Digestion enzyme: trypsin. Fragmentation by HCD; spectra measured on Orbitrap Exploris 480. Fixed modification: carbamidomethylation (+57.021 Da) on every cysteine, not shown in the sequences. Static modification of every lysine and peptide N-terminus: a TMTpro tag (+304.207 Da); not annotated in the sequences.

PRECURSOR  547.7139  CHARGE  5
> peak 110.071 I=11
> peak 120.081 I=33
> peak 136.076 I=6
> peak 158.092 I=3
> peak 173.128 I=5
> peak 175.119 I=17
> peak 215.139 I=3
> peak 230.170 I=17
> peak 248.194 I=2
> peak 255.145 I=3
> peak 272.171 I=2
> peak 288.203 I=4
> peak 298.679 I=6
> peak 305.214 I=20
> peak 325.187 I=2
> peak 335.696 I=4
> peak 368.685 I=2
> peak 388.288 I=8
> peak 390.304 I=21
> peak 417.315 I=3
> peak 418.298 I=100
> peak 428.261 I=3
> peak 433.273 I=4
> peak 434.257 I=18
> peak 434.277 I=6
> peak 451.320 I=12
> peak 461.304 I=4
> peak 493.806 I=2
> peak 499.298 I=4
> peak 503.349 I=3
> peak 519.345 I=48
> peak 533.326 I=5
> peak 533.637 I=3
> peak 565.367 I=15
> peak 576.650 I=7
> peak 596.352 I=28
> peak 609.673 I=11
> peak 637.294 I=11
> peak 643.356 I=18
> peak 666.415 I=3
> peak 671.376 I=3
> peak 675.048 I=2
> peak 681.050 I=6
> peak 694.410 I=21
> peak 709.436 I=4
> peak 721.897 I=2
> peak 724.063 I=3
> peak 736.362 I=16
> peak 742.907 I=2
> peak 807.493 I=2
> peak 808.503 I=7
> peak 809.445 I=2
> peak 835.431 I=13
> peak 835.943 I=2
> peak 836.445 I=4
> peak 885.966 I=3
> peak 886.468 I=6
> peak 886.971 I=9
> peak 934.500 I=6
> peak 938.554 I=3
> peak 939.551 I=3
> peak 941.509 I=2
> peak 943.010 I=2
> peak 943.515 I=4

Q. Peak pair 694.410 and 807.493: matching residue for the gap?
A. Between the peaks lies a gap of 113.083, matching leucine or isoleucine (L/I), for which the residue mass is 113.084.

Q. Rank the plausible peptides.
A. LFELTVERTPEEEKLHR 0.99

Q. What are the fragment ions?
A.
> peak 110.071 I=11 [imm H]
> peak 120.081 I=33 [imm F]
> peak 136.076 I=6 [unassigned]
> peak 158.092 I=3 [y1-NH3]
> peak 173.128 I=5 [unassigned]
> peak 175.119 I=17 [y1]
> peak 215.139 I=3 [internal-LT]
> peak 230.170 I=17 [unassigned]
> peak 248.194 I=2 [unassigned]
> peak 255.145 I=3 [unassigned]
> peak 272.171 I=2 [unassigned]
> peak 288.203 I=4 [unassigned]
> peak 298.679 I=6 [unassigned]
> peak 305.214 I=20 [tag ion]
> peak 325.187 I=2 [unassigned]
> peak 335.696 I=4 [unassigned]
> peak 368.685 I=2 [unassigned]
> peak 388.288 I=8 [unassigned]
> peak 390.304 I=21 [a1]
> peak 417.315 I=3 [unassigned]
> peak 418.298 I=100 [b1]
> peak 428.261 I=3 [unassigned]
> peak 433.273 I=4 [unassigned]
> peak 434.257 I=18 [unassigned]
> peak 434.277 I=6 [unassigned]
> peak 451.320 I=12 [unassigned]
> peak 461.304 I=4 [unassigned]
> peak 493.806 I=2 [y5 2+]
> peak 499.298 I=4 [unassigned]
> peak 503.349 I=3 [unassigned]
> peak 519.345 I=48 [unassigned]
> peak 533.326 I=5 [unassigned]
> peak 533.637 I=3 [y10 3+]
> peak 565.367 I=15 [b2]
> peak 576.650 I=7 [y11 3+]
> peak 596.352 I=28 [unassigned]
> peak 609.673 I=11 [y12 3+]
> peak 637.294 I=11 [unassigned]
> peak 643.356 I=18 [y13 3+]
> peak 666.415 I=3 [a3]
> peak 671.376 I=3 [y8 2+]
> peak 675.048 I=2 [unassigned]
> peak 681.050 I=6 [y14 3+]
> peak 694.410 I=21 [b3]
> peak 709.436 I=4 [unassigned]
> peak 721.897 I=2 [y9 2+]
> peak 724.063 I=3 [y15 3+]
> peak 736.362 I=16 [unassigned]
> peak 742.907 I=2 [unassigned]
> peak 807.493 I=2 [b4]
> peak 808.503 I=7 [unassigned]
> peak 809.445 I=2 [unassigned]
> peak 835.431 I=13 [unassigned]
> peak 835.943 I=2 [unassigned]
> peak 836.445 I=4 [unassigned]
> peak 885.966 I=3 [unassigned]
> peak 886.468 I=6 [unassigned]
> peak 886.971 I=9 [unassigned]
> peak 934.500 I=6 [unassigned]
> peak 938.554 I=3 [unassigned]
> peak 939.551 I=3 [unassigned]
> peak 941.509 I=2 [unassigned]
> peak 943.010 I=2 [unassigned]
> peak 943.515 I=4 [unassigned]

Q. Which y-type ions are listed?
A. y1, y5, y8, y9, y10, y11, y12, y13, y14 and y15.

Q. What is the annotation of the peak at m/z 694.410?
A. The peak at m/z 694.410 is the ion b3, which here means the first 3 residues (LFE), charge 1+.

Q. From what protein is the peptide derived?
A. VIP36-like protein (LMAN2L, Q9H0V9), residues 271 to 287.

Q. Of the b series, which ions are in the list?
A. b1, b2, b3 and b4.